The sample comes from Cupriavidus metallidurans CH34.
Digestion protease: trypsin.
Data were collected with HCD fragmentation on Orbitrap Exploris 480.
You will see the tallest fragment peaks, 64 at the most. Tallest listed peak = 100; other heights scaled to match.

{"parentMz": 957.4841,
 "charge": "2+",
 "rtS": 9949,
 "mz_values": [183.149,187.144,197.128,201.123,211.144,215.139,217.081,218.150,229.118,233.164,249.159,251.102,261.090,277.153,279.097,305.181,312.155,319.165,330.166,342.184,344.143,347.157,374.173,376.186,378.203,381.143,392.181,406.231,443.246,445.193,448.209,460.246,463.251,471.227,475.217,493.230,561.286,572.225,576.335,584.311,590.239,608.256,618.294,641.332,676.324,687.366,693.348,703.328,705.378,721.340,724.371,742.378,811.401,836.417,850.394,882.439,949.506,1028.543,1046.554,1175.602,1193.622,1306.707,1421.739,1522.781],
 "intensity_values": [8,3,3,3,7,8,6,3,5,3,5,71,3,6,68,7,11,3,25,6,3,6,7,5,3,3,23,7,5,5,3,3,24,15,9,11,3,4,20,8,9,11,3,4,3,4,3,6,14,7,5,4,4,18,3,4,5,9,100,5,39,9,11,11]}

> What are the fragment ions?
218.15 y2 +AK; 305.18 y3 +S; 406.23 y4 +T; 463.25 y5 +G; 576.34 y6 +L; 705.38 y7 +E; 836.42 y8 +M; 949.51 y9 +I; 1046.55 y10 +P; 1193.62 y11 +F; 1306.71 y12 +L; 1421.74 y13 +D; 1522.78 y14 +T; 279.10 b2 +DY; 392.18 b3 +L; 493.23 b4 +T; 608.26 b5 +D; 721.34 b6 +L; 201.12 y2-NH3; 687.37 y7-H2O; 1028.54 y10-H2O; 1175.60 y11-H2O; 261.09 b2-H2O; 374.17 b3-H2O; 475.22 b4-H2O; 703.33 b6-H2O; 850.39 b7-H2O; 251.10 a2; 693.35 a6; 183.15 PI-CO internal; 187.14 LT-CO internal; 197.13 LT-H2O internal; 211.14 PI internal; 215.14 LT internal; 217.08 TD internal; 229.12 DL internal; 249.16 YL-CO internal; 277.15 YL internal; 312.16 LTD-H2O internal; 330.17 LTD internal; 342.18 PIM internal; 376.19 DLF internal; 378.20 YLT internal; 443.25 LTDL internal; 471.23 PIME internal; 584.31 PIMEL internal; 641.33 PIMELG internal

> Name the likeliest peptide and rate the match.
DYLTDLFPIMELGTSAK
Certainty: very high

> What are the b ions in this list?
b2, b3, b4, b5 and b6.

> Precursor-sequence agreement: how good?
m/z (calc) = 957.4819; error = +2.3 ppm.

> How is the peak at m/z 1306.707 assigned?
The peak at m/z 1306.707 belongs to y12, i.e. the last 12 residues (LFPIMELGTSAK), charge 1+.